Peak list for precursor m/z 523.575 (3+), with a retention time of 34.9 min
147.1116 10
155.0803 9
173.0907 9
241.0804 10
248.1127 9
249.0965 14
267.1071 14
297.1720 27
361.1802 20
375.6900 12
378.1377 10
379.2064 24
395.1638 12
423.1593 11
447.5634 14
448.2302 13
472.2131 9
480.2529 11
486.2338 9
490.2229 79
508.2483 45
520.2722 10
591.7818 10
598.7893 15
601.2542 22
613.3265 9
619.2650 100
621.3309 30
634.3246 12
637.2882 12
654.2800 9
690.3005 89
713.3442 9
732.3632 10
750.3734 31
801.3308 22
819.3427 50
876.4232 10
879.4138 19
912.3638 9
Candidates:
* IQHELEEAEERAD (50%)
* LQHELEEAEERAD (50%)
Observed mass: 1567.703 Da
Interpreted peaks (best match): 249.0965: internal-HE-H2O, 267.1071: internal-HE, 361.1802: y3, 375.6900: b6²⁺, 379.2064: b3, 395.1638: internal-QHE, 472.2131: y4-H2O, 480.2529: a4, 490.2229: y4, 508.2483: b4, 601.2542: y5-H2O, 619.2650: y5, 621.3309: b5, 690.3005: y6, 732.3632: b6-H2O, 750.3734: b6, 801.3308: y7-H2O, 819.3427: y7, 879.4138: b7

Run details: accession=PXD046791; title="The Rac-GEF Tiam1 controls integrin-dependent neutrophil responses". The analysed material came from Mus musculus. For digestion, trypsin was used. Acquisition: HCD on Orbitrap Fusion Lumos.